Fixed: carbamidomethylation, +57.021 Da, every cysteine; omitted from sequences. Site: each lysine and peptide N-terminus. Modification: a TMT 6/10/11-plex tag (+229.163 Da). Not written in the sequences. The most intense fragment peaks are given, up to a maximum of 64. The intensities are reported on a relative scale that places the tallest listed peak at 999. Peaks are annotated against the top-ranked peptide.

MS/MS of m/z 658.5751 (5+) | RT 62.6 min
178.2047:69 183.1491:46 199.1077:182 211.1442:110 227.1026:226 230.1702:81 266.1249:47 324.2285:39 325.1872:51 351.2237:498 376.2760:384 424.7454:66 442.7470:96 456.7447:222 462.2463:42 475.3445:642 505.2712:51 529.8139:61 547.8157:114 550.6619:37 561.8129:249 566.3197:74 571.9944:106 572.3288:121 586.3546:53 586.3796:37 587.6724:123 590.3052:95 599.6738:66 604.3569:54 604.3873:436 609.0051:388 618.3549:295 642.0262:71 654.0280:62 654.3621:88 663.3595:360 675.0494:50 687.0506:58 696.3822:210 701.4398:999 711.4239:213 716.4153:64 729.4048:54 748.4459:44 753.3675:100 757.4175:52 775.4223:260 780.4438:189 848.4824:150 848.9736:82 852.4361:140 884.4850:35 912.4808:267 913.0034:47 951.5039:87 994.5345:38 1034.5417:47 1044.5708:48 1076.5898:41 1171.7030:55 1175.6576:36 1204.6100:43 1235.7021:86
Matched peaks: 183.15 -> int(PL-CO), 199.11 -> int(PE-CO), 211.14 -> int(PL), 227.10 -> int(PE), 230.17 -> intact tag, 266.12 -> int(QH), 324.23 -> int(PLI), 325.19 -> int(PVQ), 351.22 -> y4^2+, 376.28 -> y1, 456.74 -> b6^2+, 462.25 -> int(PVQH), 475.34 -> y2, 505.27 -> b7^2+, 561.81 -> b8^2+, 566.32 -> b13^3+, 586.38 -> y3-H2O, 590.31 -> int(PVQHQ), 604.39 -> y3, 609.01 -> b14^3+, 618.35 -> b9^2+, 663.36 -> b15^3+, 696.38 -> b16^3+, 701.44 -> y4, 711.42 -> b5-CH4SO, 716.42 -> b11^2+, 729.40 -> b17^3+, 753.37 -> int(PVQHQY), 757.42 -> b5-H2O, 775.42 -> b5, 780.44 -> b12^2+, 848.48 -> b6-CH4SO, 848.97 -> b13^2+, 884.49 -> a6, 912.48 -> b6, 913.00 -> b14^2+, 994.53 -> b15^2+, 1171.70 -> b9-CH4SO, 1235.70 -> b9
Call: M[Oxidation]IGLDHPLIPVQHQYVVTSTIPEVK
Estimated probability: 0.99
Precursor mass error: +1.0 ppm
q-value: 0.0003
Source protein: Dimethylglycine dehydrogenase, mitochondrial (Dmgdh, Q9DBT9)
Location: 251-275
Protein's organism: Mus musculus
Observed mass: 3287.839 Da

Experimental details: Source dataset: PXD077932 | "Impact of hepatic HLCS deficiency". Sampled organism(s): Mus musculus. Conditions of this sample: run type: fraction series; material: liver; genotype: Hlcs floxed; time: 24 h fasted; tmt mix: eGFP-injected control and iCre-injected Hlcs liver knockout; fraction: 9. The sample was digested using trypsin. Fragment spectra were generated by HCD and measured on Orbitrap Fusion Lumos.